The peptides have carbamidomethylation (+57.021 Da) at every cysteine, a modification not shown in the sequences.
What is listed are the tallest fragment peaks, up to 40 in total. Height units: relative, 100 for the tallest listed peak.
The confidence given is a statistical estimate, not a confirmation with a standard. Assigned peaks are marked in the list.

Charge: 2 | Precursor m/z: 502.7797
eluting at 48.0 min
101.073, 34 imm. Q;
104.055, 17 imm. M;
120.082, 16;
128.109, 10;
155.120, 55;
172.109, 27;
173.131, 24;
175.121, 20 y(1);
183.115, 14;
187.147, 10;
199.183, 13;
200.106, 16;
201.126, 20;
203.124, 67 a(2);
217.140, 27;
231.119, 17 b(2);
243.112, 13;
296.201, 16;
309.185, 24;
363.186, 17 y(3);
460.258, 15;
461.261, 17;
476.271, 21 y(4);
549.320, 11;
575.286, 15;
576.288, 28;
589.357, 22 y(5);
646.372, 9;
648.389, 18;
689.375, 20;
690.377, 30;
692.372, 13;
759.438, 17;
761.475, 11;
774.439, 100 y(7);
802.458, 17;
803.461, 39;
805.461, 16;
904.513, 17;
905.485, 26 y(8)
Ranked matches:
1) VMGQLLGMR 0.99
Chemical formula: C42H77N13O11S2
Calculated monoisotopic mass: 1003.5307 Da
Error: +14.1 ppm
Backbone bonds with an ion: 6 of 8
Species: Carnobacterium maltaromaticum
Neutral mass: 1003.545 Da
Order not fixed by the main ion series: G3-Q4, G7-M8
Likely interfering peptide: GGQIVLNFR (2+), giving b(3) 243.112, y(4) 549.320, y(5) 648.389, y(6) 761.475

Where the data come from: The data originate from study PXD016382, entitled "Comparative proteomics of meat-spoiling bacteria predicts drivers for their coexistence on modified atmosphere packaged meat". Digest: trypsin. Fragmentation: HCD; instrument: Q Exactive HF-X.